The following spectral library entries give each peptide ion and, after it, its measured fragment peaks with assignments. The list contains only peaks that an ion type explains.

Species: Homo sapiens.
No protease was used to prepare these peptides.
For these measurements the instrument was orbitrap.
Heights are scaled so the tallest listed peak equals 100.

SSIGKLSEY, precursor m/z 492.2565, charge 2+
(84.045,6) = imm. E-H2O
(84.081,14) = imm. K-NH3
(86.097,100) = imm. L/I
(102.056,13) = imm. E
(136.076,23) = imm. Y
(147.077,33) = a2
(157.062,3) = b2-H2O
(171.113,1) = int. IG
(173.129,13) = int. SI-CO
(175.072,25) = b2
(182.082,33) = y1
(183.114,3) = int. SI-H2O
(186.124,22) = int. GK
(189.088,2) = int. SE-CO
(201.124,6) = int. SI
(217.081,4) = int. SE
(237.135,7) = b5 2+
(270.145,10) = b3-H2O
(288.157,1) = b3
(293.114,7) = y2-H2O
(299.208,11) = int. IGK
(312.157,2) = int. LSE-H2O
(330.167,2) = int. LSE
(386.240,5) = int. SIGK
(398.158,1) = y3
(412.293,7) = int. IGKL
(458.265,1) = int. KLSE
(511.241,1) = y4
(568.349,3) = b6-H2O
(586.362,3) = b6
(639.332,5) = y5
(678.350,5) = y6-H2O
(696.355,48) = y6
(791.437,1) = y7-H2O
(809.439,13) = y7
Reliability: very strong, 99%

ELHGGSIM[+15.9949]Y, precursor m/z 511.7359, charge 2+
(84.045,9) = imm. E-H2O
(102.056,7) = a1
(110.072,44) = imm. H
(136.076,93) = imm. Y
(173.129,7) = int. SI-CO
(182.082,92) = y1
(183.114,7) = int. SI-H2O
(195.088,6) = int. HG
(201.123,23) = int. SI
(215.140,12) = a2
(219.113,3) = b4 2+
(251.148,3) = int. LH
(252.109,2) = int. HGG
(261.128,2) = int. IM[+15.9949]
(265.119,36) = y2-CH4SO
(311.106,6) = y2-H2O
(329.117,35) = y2
(339.141,3) = int. HGGS
(362.183,16) = b3-H2O
(380.193,31) = b3
(419.204,3) = b4-H2O
(437.213,5) = b4
(466.245,2) = a5
(476.225,8) = b5-H2O
(494.235,12) = b5
(553.271,8) = a6
(563.258,54) = b6-H2O
(579.277,16) = y6-CH4SO
(581.268,53) = b6
(666.355,38) = a7
(676.342,100) = b7-H2O
(694.353,86) = b7
(777.387,22) = b8-CH4SO
(841.384,20) = b8
Reliability: very strong, 99%